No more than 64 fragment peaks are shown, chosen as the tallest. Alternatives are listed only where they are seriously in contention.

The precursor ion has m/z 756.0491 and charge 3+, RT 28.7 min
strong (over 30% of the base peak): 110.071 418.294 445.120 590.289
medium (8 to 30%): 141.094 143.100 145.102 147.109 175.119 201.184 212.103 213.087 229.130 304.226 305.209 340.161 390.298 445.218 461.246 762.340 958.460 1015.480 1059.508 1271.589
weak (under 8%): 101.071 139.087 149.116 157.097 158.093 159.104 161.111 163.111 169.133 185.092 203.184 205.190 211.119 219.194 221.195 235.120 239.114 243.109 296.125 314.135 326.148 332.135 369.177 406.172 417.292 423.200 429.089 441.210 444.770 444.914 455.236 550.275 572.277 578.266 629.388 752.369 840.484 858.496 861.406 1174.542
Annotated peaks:
101.07,Imm-Q
110.07,Imm-H
157.10,int VG
158.09,y_1-NH3+
175.12,y_1+
185.09,int PD-CO
211.12,int TH-CO
212.10,int PN
213.09,int PD
229.13,y_2-NH3+
235.12,int HP
239.11,int TH
243.11,int NQ
296.13,int PDT-H2O
305.21,intact tag
314.14,int PDT
340.16,int PNQ
369.18,int PVGD
390.30,a_1+
418.29,b_1+
441.21,int PNQT
461.25,y_4+
572.28,y_5-H2O+
578.27,int PNQTH
590.29,y_5+
629.39,b_3+
762.34,y_7+
840.48,b_5-H2O+
858.50,b_5+
861.41,y_8+
958.46,y_9+
1059.51,y_10+
1174.54,y_11+
1271.59,y_12+
Best match: [iTRAQ8plex]-LPNQTHPDTPVGDESQAR [near certain]
Modified residues: an iTRAQ 8-plex tag on the N-terminus
Formula: C88[13C]7H152N29[15N]O34
Calculated monoisotopic mass: 2265.1292 Da
Precursor mass error: -1.7 ppm
Share of listed intensity explained: 68%

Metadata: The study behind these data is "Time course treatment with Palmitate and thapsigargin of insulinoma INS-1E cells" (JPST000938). Derived from Rattus rattus. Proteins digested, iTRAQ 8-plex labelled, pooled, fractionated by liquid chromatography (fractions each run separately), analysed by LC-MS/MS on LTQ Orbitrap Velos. Recorded for this sample: material: INS-1E insulinoma cells; strain: INS-1E. Digestion was done with trypsin. Setup: LTQ Orbitrap Velos, HCD.